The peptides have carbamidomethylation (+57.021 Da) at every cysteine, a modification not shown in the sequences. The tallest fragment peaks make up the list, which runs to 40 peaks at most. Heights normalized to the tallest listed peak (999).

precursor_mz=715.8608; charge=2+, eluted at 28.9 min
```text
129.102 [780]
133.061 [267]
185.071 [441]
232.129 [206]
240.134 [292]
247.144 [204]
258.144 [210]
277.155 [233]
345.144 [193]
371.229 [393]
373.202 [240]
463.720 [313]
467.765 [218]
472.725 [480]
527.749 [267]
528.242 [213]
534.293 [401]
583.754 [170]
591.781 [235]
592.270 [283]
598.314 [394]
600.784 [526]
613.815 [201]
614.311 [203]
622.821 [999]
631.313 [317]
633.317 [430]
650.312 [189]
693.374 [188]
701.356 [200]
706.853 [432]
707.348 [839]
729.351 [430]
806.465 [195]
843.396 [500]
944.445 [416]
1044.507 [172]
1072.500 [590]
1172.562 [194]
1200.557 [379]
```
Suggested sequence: RSSGNSPTPVSRW (prob. 60%); KELEAASAPEERT (prob. 10%)
Measured neutral mass: 1429.707 Da
Fragment matches (best match): 373.202 y6++ | 613.815 b12++ | 706.853 precursor-H2O++ | 707.348 precursor-NH3++

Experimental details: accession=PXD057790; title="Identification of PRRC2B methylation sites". The sample was sourced from Homo sapiens. Anti-HA immunoprecipitation from HEK 293T cells; S-trap digestion with chymotrypsin, reduction and alkylation, Oasis HLB cleanup; nanoAcquity nanoLC on Q Exactive Plus, DDA Top10; Proteome Discoverer search for arginine methylation. Experimental condition: strain: HEK 293T; extract: chymotrypsin digest. Digested with chymotrypsin. The technique used to fragment the peptides was HCD.